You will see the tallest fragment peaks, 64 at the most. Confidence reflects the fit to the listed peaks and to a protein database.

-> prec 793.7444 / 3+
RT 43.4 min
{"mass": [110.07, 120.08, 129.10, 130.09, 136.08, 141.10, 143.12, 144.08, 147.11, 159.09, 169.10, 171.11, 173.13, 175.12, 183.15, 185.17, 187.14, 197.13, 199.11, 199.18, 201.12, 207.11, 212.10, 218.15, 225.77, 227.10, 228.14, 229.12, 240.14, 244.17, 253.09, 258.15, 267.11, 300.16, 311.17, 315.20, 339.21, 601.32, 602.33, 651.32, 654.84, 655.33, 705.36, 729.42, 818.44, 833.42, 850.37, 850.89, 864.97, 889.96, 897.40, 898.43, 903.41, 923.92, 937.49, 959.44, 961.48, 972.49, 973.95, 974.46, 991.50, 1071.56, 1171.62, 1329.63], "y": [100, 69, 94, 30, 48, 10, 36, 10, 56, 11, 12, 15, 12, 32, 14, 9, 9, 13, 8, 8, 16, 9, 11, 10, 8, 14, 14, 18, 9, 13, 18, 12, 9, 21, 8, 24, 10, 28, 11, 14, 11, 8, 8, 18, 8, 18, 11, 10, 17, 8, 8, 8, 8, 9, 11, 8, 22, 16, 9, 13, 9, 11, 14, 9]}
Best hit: IDAVHDPNVPLHVEEIPEVEK
Posterior probability: 99%
PTMs: none
Chemical formula: C106H167N27O35
Monoisotopic mass: 2378.2118 Da
Mass error: -0.2 ppm
Share of listed intensity explained: 46%
Bonds covered: 10 of 20
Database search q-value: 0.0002
Measured neutral mass: 2378.211 Da
What each peak is: 147.11 [y1], 601.32 [y5], 972.49 [y8], 1071.56 [y9], 864.97 [y15 2+], 229.12 [b2], 300.16 [b3], 651.32 [b6], 961.48 [b9], 1171.62 [b11], 654.84 [b12 2+], 833.42 [b15 2+], 889.96 [b16 2+], 129.10 [y1-H2O], 130.09 [y1-NH3], 258.15 [y2-H2O], 201.12 [a2], 311.17 [int. PNV], 705.36 [int. PLHVEE], 110.07 [immonium H]

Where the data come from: This one is from Triticum aestivum. The sample: material: protoplasts; genotype: transient expression of TaSGT1-GFP; treatment: bait TaSGT1-GFP; time: 16 h after transfection; extract: immunoprecipitation eluate. The proteins underwent trypsin digestion. Fragmentation by HCD.